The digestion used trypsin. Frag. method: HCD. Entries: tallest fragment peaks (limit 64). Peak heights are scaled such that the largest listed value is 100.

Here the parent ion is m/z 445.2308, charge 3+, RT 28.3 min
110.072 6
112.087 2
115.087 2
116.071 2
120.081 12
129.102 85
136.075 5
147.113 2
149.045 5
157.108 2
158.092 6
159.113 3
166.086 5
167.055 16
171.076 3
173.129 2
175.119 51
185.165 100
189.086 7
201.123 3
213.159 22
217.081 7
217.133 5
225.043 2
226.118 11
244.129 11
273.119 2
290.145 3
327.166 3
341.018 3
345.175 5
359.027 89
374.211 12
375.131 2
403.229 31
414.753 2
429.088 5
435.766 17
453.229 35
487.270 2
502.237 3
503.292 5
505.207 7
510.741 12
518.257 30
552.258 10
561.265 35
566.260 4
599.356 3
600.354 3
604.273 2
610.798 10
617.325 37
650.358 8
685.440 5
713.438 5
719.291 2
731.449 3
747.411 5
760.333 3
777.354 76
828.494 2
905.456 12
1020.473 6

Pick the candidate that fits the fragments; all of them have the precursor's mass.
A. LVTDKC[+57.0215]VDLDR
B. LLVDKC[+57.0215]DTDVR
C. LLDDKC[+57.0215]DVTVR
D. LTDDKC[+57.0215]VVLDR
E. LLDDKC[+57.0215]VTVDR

A, namely LVTDKC[+57.0215]VDLDR. Counting the matched b and y ions gives 13 for A, 2 for B, 2 for C, 4 for D and 3 for E.

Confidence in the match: confident, 99%
Peak annotations:
mz,ion
185.165,a(2)
777.354,y(6)
175.119,y(1)
617.325,y(5)
561.265,y(9)^2+
453.229,y(7)^2+
403.229,y(3)
518.257,y(4)
213.159,b(2)
905.456,y(7)
510.741,y(8)^2+
244.129,int(DK)
610.798,y(10)^2+
552.258,y(9)-18^2+
505.207,int(TDKC[+57.0215])
189.086,int(TD-28)
217.081,int(TD)
1020.473,y(8)
158.092,y(1)-17
345.175,int(TDK)
327.166,int(TDK-18)
760.333,y(6)-17
201.123,int(VT)
290.145,y(2)
273.119,y(2)-17
157.108,y(1)-18
112.087,immonium R-17
173.129,int(VT-28)
375.131,int(C[+57.0215]VD)